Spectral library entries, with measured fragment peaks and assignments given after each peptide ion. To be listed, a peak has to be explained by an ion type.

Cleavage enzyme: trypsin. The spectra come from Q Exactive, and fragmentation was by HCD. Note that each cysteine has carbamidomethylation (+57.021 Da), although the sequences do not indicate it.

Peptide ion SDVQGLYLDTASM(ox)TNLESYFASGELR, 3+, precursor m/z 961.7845
228.1340, 14.8 = internal VQ
288.2025, 21.3 = y2
302.1343, 17.5 = b3
430.1915, 12.8 = b4
474.2667, 30.9 = y4
487.2139, 15.4 = b5
561.2986, 59.6 = y5
572.3058, 14.7 = a6
582.2872, 13.1 = b6-H2O
600.2988, 40.7 = b6
632.3353, 70.4 = y6
745.3498, 10.5 = b7-H2O
763.3597, 25.8 = b7
779.4039, 85.6 = y7
876.4456, 18.0 = b8
942.4673, 45.7 = y8
1029.4982, 100.0 = y9
1140.5339, 8.9 = y10-H2O
1158.5405, 81.4 = y10
1271.6235, 28.8 = y11
1385.6722, 15.1 = y12
1486.7122, 17.9 = y13
Confidence: near certain

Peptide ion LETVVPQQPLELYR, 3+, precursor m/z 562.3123
136.0755, 20.3 = Y immonium
173.1282, 55.7 = internal TV-CO
175.1188, 19.6 = y1
197.1281, 11.1 = internal VP
201.1230, 30.3 = internal TV
215.1386, 25.9 = a2
226.1182, 36.4 = internal PQ
243.1315, 19.5 = b2
326.1710, 12.1 = b3-H2O
344.1817, 8.8 = b3
354.1765, 25.6 = internal PQQ
395.7261, 19.6 = y6^2+
425.2392, 15.7 = b4-H2O
443.2502, 12.4 = b4
451.2666, 10.5 = y3
524.3087, 15.2 = b5-H2O
542.3187, 15.1 = b5
572.3130, 17.5 = y9^2+
580.3080, 19.4 = y4
693.3925, 12.7 = y5
790.4445, 100.0 = y6
918.5021, 12.4 = y7
1143.6150, 10.6 = y9
Confidence: near certain